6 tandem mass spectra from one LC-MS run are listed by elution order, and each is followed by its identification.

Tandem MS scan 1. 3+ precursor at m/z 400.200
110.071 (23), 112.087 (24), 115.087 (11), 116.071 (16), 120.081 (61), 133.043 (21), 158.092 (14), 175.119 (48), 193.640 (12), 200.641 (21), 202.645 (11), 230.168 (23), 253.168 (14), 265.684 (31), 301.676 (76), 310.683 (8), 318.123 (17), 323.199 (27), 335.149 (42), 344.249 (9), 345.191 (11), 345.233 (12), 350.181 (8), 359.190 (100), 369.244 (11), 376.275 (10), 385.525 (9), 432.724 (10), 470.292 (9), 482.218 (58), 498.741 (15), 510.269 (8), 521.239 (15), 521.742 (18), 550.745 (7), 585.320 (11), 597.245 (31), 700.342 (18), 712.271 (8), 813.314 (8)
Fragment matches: 175.119 = y1+; 335.149 = y2+; 482.218 = y3+; 597.245 = y4+; 712.271 = y5+; 813.314 = y6+; 193.640 = b1++; 301.676 = b3++; 359.190 = b4++; 432.724 = b5++; 158.092 = y1-NH3+; 318.123 = y2-NH3+; 470.292 = b2-NH3+; 585.320 = b3-NH3+; 700.342 = b4-NH3+; 350.181 = b4-H2O++; 112.087 = imm R-NH3; 120.081 = imm F; 133.043 = imm C(cam); 230.168 = whole tag
Rank 1: (tmt)-RTDDFC(cam)R (near certain)
Cleavages seen: 6 of 6; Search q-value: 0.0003

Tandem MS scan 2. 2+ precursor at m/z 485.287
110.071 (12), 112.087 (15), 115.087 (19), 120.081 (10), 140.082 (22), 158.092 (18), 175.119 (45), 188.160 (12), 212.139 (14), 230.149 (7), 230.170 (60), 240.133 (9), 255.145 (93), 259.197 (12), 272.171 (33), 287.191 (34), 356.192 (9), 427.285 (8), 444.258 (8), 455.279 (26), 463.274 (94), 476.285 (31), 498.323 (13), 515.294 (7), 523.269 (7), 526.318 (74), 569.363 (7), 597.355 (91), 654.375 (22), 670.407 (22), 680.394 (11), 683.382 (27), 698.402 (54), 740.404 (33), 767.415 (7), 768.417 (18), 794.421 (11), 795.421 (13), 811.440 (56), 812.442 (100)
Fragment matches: 175.119 = y1+; 272.171 = y2+; 444.258 = y4+; 515.294 = y5+; 683.382 = y7+; 287.191 = b1+; 455.279 = b3+; 526.318 = b4+; 597.355 = b5+; 698.402 = b6+; 158.092 = y1-NH3+; 255.145 = y2-NH3+; 356.192 = y3-NH3+; 680.394 = b6-H2O+; 259.197 = a1+; 427.285 = a3+; 498.323 = a4+; 569.363 = a5+; 670.407 = a6+; 476.285 = precursor-H2O++; 240.133 = internal PAA; 112.087 = imm R-NH3; 230.170 = whole tag
Rank 1: (tmt)-GPAAATPR (near certain)
Cleavages seen: 6 of 7; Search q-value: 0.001

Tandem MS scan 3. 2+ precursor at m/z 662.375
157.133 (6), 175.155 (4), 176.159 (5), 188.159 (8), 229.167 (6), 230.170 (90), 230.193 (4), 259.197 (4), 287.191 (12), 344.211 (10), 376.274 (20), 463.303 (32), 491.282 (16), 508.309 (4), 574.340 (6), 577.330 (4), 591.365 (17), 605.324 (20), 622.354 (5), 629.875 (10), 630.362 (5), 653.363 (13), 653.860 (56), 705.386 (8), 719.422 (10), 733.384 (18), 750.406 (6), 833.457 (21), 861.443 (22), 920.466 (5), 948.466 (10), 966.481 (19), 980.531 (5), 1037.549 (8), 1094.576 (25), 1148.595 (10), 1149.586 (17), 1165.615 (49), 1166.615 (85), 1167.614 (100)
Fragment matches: 376.274 = y1+; 463.303 = y2+; 591.365 = y3+; 719.422 = y4+; 833.457 = y5+; 980.531 = y6+; 1037.549 = y7+; 287.191 = b1+; 344.211 = b2+; 491.282 = b3+; 605.324 = b4+; 733.384 = b5+; 861.443 = b6+; 948.466 = b7+; 574.340 = y3-NH3+; 259.197 = a1+; 577.330 = a4+; 705.386 = a5+; 653.363 = precursor-H2O++; 653.860 = precursor-NH3++; 230.170 = whole tag
Rank 1: (tmt)-GGFNQQSK(tmt) (near certain)
Cleavages seen: 7 of 7; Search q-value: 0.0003

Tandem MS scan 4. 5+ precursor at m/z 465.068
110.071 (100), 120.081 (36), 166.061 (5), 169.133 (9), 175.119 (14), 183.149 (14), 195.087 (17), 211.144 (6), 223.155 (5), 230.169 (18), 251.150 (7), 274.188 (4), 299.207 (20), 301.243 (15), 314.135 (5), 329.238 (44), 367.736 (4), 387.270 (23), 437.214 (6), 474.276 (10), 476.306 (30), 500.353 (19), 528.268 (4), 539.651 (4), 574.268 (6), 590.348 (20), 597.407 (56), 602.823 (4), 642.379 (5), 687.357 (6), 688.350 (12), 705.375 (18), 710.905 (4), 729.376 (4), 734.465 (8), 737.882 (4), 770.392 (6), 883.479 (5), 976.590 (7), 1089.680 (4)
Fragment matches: 175.119 = y1+; 274.188 = y2+; 387.270 = y3+; 500.353 = y4+; 597.407 = y5+; 299.207 = y5++; 734.465 = y6+; 367.736 = y6++; 976.590 = y8+; 1089.680 = y9+; 642.379 = y11++; 710.905 = y12++; 474.276 = y12+++; 539.651 = y14+++; 329.238 = b1+; 476.306 = b2+; 590.348 = b3+; 705.375 = b4+; 737.882 = b11++; 688.350 = b4-NH3+; 883.479 = b6-H2O+; 729.376 = b11-NH3++; 301.243 = a1+; 183.149 = internal PL-CO; 195.087 = internal HG; 211.144 = internal PL; 223.155 = internal HI-CO; 251.150 = internal HI; 437.214 = internal GHIE; 528.268 = internal PVHGH; 110.071 = imm H; 120.081 = imm F; 230.169 = whole tag
Rank 1: (tmt)-VFNDPVHGHIEIHPLLVR (near certain)
Cleavages seen: 15 of 17; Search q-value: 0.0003

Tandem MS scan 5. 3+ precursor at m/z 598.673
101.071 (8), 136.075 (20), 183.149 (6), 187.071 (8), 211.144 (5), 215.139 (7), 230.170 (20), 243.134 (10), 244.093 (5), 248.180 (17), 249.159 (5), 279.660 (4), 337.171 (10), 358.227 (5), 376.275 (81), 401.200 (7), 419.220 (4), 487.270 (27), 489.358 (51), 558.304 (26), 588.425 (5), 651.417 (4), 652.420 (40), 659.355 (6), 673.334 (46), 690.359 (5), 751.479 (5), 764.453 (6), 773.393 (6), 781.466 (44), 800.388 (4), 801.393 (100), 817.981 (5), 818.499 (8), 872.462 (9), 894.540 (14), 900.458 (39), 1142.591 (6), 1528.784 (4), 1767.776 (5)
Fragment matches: 376.275 = y1+; 489.358 = y2+; 652.420 = y3+; 781.466 = y4+; 894.540 = y5+; 358.227 = b2+; 487.270 = b3+; 558.304 = b4+; 673.334 = b5+; 801.393 = b6+; 900.458 = b7+; 1142.591 = b9+; 773.393 = a6+; 872.462 = a7+; 187.071 = internal AD; 215.139 = internal IE-CO; 243.134 = internal IE; 244.093 = internal DQ; 101.071 = imm Q; 136.075 = imm Y; 230.170 = whole tag
Rank 1: (tmt)-GAEADQVIEYLK(tmt) (near certain)
Cleavages seen: 10 of 11; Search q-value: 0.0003

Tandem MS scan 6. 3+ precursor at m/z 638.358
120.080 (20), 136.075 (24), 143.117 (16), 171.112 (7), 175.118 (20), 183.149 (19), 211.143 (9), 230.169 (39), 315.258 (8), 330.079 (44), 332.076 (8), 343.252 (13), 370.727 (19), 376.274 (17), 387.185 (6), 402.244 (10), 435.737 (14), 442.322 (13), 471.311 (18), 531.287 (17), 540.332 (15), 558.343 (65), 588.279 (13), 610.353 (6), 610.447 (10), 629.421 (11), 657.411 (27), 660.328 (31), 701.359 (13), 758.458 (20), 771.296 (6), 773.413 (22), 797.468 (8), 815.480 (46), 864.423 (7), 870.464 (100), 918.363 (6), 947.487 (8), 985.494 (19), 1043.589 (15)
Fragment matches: 175.118 = y1+; 402.244 = y3+; 531.287 = y4+; 660.328 = y5+; 773.413 = y6+; 870.464 = y7+; 435.737 = y7++; 985.494 = y8+; 343.252 = b1+; 471.311 = b3+; 558.343 = b4+; 657.411 = b5+; 758.458 = b6+; 815.480 = b7+; 1043.589 = b9+; 540.332 = b4-H2O+; 797.468 = b7-H2O+; 315.258 = a1+; 143.117 = internal GI-CO; 171.112 = internal GI; 183.149 = internal PL-CO; 211.143 = internal PL; 387.185 = internal TGID; 230.169 = whole tag
Rank 1: (tmt)-LGASVTGIDPLEENIR (near certain)
Cleavages seen: 13 of 15; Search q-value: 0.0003

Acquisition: The origin of the sample is Gallus gallus. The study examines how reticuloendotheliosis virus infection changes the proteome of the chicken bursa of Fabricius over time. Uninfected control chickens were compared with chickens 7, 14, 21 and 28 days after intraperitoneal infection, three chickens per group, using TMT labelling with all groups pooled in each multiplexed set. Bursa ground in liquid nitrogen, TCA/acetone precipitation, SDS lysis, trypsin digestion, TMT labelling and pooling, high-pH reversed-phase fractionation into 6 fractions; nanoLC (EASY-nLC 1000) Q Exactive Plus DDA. The sample: strain: specific-pathogen-free chicken; material: bursa of Fabricius; fraction: 8. Proteins were subjected to digestion with trypsin. Mass spectrometer Q Exactive Plus, fragmentation HCD.